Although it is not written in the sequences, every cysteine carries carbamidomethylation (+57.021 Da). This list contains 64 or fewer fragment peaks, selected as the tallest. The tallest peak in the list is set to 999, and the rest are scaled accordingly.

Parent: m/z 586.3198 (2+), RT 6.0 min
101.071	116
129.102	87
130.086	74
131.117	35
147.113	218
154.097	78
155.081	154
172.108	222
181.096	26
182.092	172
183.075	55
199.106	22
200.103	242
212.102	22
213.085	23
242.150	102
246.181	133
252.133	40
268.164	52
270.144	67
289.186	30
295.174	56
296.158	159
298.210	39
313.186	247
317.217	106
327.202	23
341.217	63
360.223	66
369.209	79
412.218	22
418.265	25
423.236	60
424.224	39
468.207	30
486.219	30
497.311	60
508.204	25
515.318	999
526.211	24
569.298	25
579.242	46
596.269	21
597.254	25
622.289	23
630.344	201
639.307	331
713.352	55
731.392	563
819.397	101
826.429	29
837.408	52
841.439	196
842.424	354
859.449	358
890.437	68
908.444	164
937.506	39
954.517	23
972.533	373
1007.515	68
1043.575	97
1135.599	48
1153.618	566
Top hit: QALQTDPTAVK
Match probability: 0.99
Also possible: none
Modified residues: none
Formula: C50H86N14O18
Calculated mass: 1170.6245 Da
Matched intensity: 77%
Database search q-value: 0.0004
Measured neutral mass: 1170.625 Da
Stretches of unproven order: none
Assignments: 101.071 a1, 129.102 y1-H2O, 130.086 y1-NH3, 147.113 y1, 172.108 a2, 181.096 internal-PT-H2O, 182.092 b2-H2O, 183.075 b2-NH3, 199.106 internal-PT, 200.103 b2, 213.085 internal-DP, 242.150 internal-LQ, 246.181 y2, 252.133 internal-PTA-H2O, 270.144 internal-PTA, 295.174 b3-H2O, 296.158 b3-NH3, 313.186 b3, 317.217 y3, 418.265 y4, 423.236 b4-H2O, 497.311 y5-H2O, 515.318 y5, 630.344 y6, 639.307 b6-H2O, 731.392 y7, 837.408 b8-H2O, 841.439 y8-H2O, 842.424 y8-NH3, 859.449 y8, 908.444 b9-H2O, 954.517 y9-H2O, 972.533 y9, 1007.515 b10-H2O, 1043.575 y10

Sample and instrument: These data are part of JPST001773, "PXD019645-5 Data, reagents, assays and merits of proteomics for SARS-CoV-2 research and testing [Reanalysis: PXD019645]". The proteins had been digested by trypsin. Which instrument? Orbitrap Fusion Lumos.